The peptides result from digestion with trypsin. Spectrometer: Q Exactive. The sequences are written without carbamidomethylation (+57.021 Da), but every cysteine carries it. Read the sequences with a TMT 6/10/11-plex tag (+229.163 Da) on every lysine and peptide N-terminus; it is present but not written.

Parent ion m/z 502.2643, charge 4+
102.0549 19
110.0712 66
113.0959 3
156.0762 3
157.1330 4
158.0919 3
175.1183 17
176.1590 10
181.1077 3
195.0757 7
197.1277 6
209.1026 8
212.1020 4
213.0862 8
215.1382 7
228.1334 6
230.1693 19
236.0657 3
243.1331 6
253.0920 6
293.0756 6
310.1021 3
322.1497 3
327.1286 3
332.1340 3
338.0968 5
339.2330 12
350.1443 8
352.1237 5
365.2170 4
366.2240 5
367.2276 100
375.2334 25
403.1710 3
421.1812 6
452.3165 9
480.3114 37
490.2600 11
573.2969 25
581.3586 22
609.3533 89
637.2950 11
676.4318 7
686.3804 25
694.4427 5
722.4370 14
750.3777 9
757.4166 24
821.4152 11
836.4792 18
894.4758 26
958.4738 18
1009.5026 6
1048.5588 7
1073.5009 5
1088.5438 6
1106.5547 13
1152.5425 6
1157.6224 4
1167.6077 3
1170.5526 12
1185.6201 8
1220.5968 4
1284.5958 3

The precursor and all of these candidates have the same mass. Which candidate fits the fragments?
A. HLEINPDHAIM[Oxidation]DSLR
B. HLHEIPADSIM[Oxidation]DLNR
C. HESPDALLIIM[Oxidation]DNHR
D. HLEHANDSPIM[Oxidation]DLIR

It is A, HLEINPDHAIM[Oxidation]DSLR. b and y ions that find a matching peak: 17 for A, 4 for B, 3 for C and 4 for D.

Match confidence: near certain, 99%
Identified fragments: [(102.0549, "imm E"), (110.0712, "imm H"), (158.0919, "y1-NH3"), (175.1183, "y1"), (181.1077, "internal HA-CO"), (209.1026, "internal HA"), (212.1020, "internal NP"), (213.0862, "internal PD"), (215.1382, "internal LE-CO"), (228.1334, "internal IN"), (230.1693, "cleaved tag"), (243.1331, "internal LE"), (253.0920, "internal DH"), (327.1286, "internal NPD"), (339.2330, "a1"), (350.1443, "internal PDH"), (367.2276, "b1"), (375.2334, "y3"), (421.1812, "internal PDHA"), (452.3165, "a2"), (480.3114, "b2"), (490.2600, "y4"), (573.2969, "y5-CH4SO"), (581.3586, "a3"), (609.3533, "b3"), (637.2950, "y5"), (686.3804, "y6-CH4SO"), (694.4427, "a4"), (722.4370, "b4"), (750.3777, "y6"), (757.4166, "y7-CH4SO"), (821.4152, "y7"), (836.4792, "b5"), (894.4758, "y8-CH4SO"), (958.4738, "y8"), (1009.5026, "y9-CH4SO"), (1048.5588, "b7"), (1073.5009, "y9"), (1106.5547, "y10-CH4SO"), (1152.5425, "y10-H2O"), (1157.6224, "a8"), (1167.6077, "b8-H2O"), (1170.5526, "y10"), (1185.6201, "b8"), (1220.5968, "y11-CH4SO"), (1284.5958, "y11")]